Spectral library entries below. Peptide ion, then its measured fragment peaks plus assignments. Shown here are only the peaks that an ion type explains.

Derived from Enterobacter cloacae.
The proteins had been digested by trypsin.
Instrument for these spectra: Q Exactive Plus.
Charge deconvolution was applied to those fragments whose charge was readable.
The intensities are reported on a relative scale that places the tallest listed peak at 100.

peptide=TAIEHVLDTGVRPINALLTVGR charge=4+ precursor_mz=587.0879
173.09/12 = b2+
173.13/7 = internal TV-CO
175.12/30 = y1+
187.14/20 = internal LT-CO
197.13/10 = internal LT-H2O
199.18/33 = internal LL-CO
201.12/8 = internal TV
215.11/8 = y2-NH3+
215.14/12 = internal LT
227.18/9 = internal LL
228.14/10 = internal IN
229.12/7 = internal LD
232.14/16 = y2+
239.11/11 = internal EH-CO
267.11/10 = internal EH
331.21/17 = y3+
380.20/8 = internal IEH
432.26/81 = y4+
479.26/7 = internal IEHV
524.28/22 = a5+
545.34/92 = y5+
552.28/12 = b5+
651.35/22 = b6+
897.53/15 = y17++
1365.84/17 = y13+
1466.88/35 = y14+
1502.84/20 = b14+
1581.92/24 = y15+
1616.88/96 = b15+
1687.92/100 = b16+
1695.01/40 = y16+
1801.02/19 = b17+
1931.13/17 = y18+
How sure: very strong

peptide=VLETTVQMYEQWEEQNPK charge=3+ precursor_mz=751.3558
159.09/63 = immonium W
185.17/38 = a2+
213.16/28 = b2+
244.17/35 = y2+
358.21/28 = y3+
403.16/18 = internal YEQ-H2O
421.17/18 = internal YEQ
486.27/18 = y4+
526.29/15 = b5-H2O+
615.31/45 = y5+
726.34/22 = y6-H2O+
744.36/94 = y6+
771.43/16 = b7+
902.48/18 = b8+
930.44/100 = y7+
1040.49/17 = y8-H2O+
1041.48/12 = y8-NH3+
1058.50/30 = y8+
1187.53/18 = y9+
1350.61/24 = y10+
How sure: very strong

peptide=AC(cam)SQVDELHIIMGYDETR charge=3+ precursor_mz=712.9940
175.12/13 = y1+
204.08/16 = a2+
216.10/16 = internal SQ
232.08/32 = b2+
251.15/8 = internal LH
276.17/15 = y2+
405.21/13 = y3+
495.22/5 = internal DELH
617.80/13 = y10++
683.31/8 = y5+
740.32/37 = y6+
809.38/20 = b14++
871.36/60 = y7+
984.45/100 = y8+
1079.51/13 = y9-H2O+
1097.53/61 = y9+
1234.59/42 = y10+
1347.68/11 = y11+
1476.73/7 = y12+
1591.75/28 = y13+
1690.82/38 = y14+
1801.85/18 = y15-NH3+
1818.88/11 = y15+
1905.91/92 = y16+
How sure: very strong